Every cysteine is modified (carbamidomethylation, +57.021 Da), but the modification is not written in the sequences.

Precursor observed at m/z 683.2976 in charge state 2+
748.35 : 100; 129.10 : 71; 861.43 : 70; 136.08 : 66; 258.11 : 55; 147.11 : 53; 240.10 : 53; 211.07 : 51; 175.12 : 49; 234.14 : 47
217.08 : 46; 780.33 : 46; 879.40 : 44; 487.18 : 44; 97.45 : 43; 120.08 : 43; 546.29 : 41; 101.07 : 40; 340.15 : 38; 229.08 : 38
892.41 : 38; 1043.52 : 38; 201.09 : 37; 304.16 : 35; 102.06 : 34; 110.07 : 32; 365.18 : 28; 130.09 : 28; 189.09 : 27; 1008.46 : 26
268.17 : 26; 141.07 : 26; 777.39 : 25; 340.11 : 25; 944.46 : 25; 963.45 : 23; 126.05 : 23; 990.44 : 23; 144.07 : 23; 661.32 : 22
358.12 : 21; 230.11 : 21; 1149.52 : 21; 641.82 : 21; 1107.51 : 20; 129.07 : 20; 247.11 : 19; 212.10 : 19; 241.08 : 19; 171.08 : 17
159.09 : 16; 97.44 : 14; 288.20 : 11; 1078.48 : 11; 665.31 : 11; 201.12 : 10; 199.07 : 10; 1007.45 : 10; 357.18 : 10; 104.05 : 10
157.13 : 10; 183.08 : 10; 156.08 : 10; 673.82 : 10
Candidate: TDADADSWSEIR - 0.90
Modifications: none
Formula: C56H84N16O24
Matched intensity: 16%
Bond coverage: 7 of 11
Protein match: Ankyrin-2 (Ank2, Q8C8R3)
Measured neutral mass: 1364.581 Da
Residues whose order the peaks leave open: T1-D2, S7-E10
Matched peaks:
748.35 : 100 <n/a>; 129.10 : 71 <n/a>; 861.43 : 70 <n/a>; 136.08 : 66 <n/a>; 258.11 : 55 <n/a>; 147.11 : 53 <n/a>; 240.10 : 53 <n/a>; 211.07 : 51 <n/a>; 175.12 : 49 <y1+>; 234.14 : 47 <n/a>
217.08 : 46 <b2+>; 780.33 : 46 <n/a>; 879.40 : 44 <n/a>; 487.18 : 44 <n/a>; 97.45 : 43 <n/a>; 120.08 : 43 <n/a>; 546.29 : 41 <n/a>; 101.07 : 40 <n/a>; 340.15 : 38 <n/a>; 229.08 : 38 <n/a>
892.41 : 38 <y7+>; 1043.52 : 38 <n/a>; 201.09 : 37 <n/a>; 304.16 : 35 <n/a>; 102.06 : 34 <immonium E>; 110.07 : 32 <n/a>; 365.18 : 28 <n/a>; 130.09 : 28 <n/a>; 189.09 : 27 <a2+>; 1008.46 : 26 <n/a>
268.17 : 26 <n/a>; 141.07 : 26 <n/a>; 777.39 : 25 <y6+>; 340.11 : 25 <n/a>; 944.46 : 25 <n/a>; 963.45 : 23 <y8+>; 126.05 : 23 <n/a>; 990.44 : 23 <n/a>; 144.07 : 23 <n/a>; 661.32 : 22 <n/a>
358.12 : 21 <n/a>; 230.11 : 21 <n/a>; 1149.52 : 21 <y10+>; 641.82 : 21 <n/a>; 1107.51 : 20 <n/a>; 129.07 : 20 <n/a>; 247.11 : 19 <n/a>; 212.10 : 19 <n/a>; 241.08 : 19 <n/a>; 171.08 : 17 <n/a>
159.09 : 16 <immonium W>; 97.44 : 14 <n/a>; 288.20 : 11 <y2+>; 1078.48 : 11 <y9+>; 665.31 : 11 <n/a>; 201.12 : 10 <n/a>; 199.07 : 10 <b2-H2O+>; 1007.45 : 10 <n/a>; 357.18 : 10 <n/a>; 104.05 : 10 <n/a>
157.13 : 10 <n/a>; 183.08 : 10 <n/a>; 156.08 : 10 <n/a>; 673.82 : 10 <n/a>
Probable co-eluting peptide: QEVM(ox)ISDLEER [z=2] - 258.11 b2+, 304.16 y2+, 357.18 b3+, 546.29 y4+, 661.32 y5+, 748.35 y6+, 861.43 y7+

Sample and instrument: Organism(s): Mus musculus. Sample details: material: whole brain lysate immunoprecipitate; treatment: control IgG IP; extract: gel plug in-gel tryptic digest. Digestion was done with trypsin. Recorded with HCD fragmentation (instrument: Q Exactive Plus).